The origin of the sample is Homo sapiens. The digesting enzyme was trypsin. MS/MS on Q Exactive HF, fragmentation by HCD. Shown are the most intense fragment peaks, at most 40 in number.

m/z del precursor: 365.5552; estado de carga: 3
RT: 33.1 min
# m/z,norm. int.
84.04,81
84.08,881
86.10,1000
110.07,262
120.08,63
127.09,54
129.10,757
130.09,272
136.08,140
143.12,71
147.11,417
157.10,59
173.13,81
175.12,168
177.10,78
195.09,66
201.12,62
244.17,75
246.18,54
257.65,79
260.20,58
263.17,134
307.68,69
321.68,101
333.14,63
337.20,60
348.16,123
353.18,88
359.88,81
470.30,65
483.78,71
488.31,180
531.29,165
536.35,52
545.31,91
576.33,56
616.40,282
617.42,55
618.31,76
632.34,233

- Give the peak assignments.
  84.08 [immonium K-NH3], 86.10 [immonium L/I], 110.07 [immonium H], 129.10 [y1-H2O], 130.09 [y1-NH3], 136.08 [immonium Y], 147.11 [y1], 260.20 [y2], 353.18 [b6-NH3^2], 359.88 [p-NH3^3], 483.78 [y8^2], 536.35 [y4]

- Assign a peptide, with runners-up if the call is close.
  KGHVHYLIK (secure, 99%)